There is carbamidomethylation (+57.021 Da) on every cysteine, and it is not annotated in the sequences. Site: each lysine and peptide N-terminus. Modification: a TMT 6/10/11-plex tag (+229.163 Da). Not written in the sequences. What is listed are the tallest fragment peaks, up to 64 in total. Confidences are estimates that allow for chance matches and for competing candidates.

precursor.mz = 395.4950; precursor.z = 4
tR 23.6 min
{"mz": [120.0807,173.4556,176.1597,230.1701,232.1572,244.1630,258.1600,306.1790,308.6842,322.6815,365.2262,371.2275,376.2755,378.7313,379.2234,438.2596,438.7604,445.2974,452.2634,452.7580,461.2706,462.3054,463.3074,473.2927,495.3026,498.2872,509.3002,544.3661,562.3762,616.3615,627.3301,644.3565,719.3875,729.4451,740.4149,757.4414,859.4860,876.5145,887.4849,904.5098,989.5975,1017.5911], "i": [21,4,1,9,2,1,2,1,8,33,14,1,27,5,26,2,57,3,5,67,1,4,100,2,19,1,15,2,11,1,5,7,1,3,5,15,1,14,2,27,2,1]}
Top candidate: REELFIVSK
Estimated confidence: 99%
Next best: -
Modifications: only the fixed ones
Monoisotopic mass: 1577.9547 Da
Mass error: -2.4 ppm
Backbone bonds with an ion: 7 of 8
Protein: Aldo-keto reductase family 1 member B1 (AKR1B1, P15121)
Residues: 70-78
Order not fixed by the main ion series: R1-E2
Labelled peaks: imm F at 120.0807, whole tag at 230.1701, y2^2 at 232.1572, b2^2 at 258.1600, b3^2 at 322.6815, y1 at 376.2755, b4^2 at 379.2234, y2-18 at 445.2974, b5^2 at 452.7580, y2 at 463.3074, b2-17 at 498.2872, b6^2 at 509.3002, y3-18 at 544.3661, y3 at 562.3762, a3 at 616.3615, b3-17 at 627.3301, b3 at 644.3565, a4 at 729.4451, b4-17 at 740.4149, b4 at 757.4414, a5 at 876.5145, b5-17 at 887.4849, b5 at 904.5098, a6 at 989.5975, b6 at 1017.5911

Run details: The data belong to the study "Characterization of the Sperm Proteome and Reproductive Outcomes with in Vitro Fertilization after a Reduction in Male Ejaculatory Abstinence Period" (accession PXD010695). In terms of species, the sample is from Homo sapiens. The digest was prepared with trypsin. Recorded with HCD fragmentation (instrument: Orbitrap Fusion).